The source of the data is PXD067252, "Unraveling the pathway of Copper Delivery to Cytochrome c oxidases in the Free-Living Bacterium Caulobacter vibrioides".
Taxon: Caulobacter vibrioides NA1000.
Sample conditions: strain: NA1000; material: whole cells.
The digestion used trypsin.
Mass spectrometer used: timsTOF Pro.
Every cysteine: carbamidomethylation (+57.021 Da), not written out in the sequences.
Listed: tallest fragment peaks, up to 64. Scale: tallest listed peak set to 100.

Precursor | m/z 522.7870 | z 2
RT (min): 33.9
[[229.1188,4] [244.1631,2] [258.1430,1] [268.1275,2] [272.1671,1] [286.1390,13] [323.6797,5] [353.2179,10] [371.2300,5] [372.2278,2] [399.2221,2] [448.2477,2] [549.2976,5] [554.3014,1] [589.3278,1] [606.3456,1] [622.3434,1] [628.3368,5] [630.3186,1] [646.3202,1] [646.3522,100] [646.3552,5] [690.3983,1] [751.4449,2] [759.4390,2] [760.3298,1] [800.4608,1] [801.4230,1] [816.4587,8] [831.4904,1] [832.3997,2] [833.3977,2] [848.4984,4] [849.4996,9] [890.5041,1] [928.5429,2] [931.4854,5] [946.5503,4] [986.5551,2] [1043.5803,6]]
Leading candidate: LDGIPTSSVR
Conf.: 0.99
Next best: none close
Modifications: none; Mass error: -1.6 ppm; Bonds covered: 6 of 9; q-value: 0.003; Protein match: ATP synthase subunit alpha (atpA, B8H5I2); Position in protein: 454-463; Protein's organism: Caulobacter vibrioides; Precursor neutral mass: 1043.559 Da; Residues the ladder does not order: S7-R10
Identified fragments:
b2 229.1188
a3 258.1430
b3-H2O 268.1275
b3 286.1390
y6(2+) 323.6797
a4 371.2300
b4 399.2221
y4 448.2477
y5 549.2976
y6-H2O 628.3368
y6 646.3522
y7 759.4390
y8 816.4587
y9 931.4854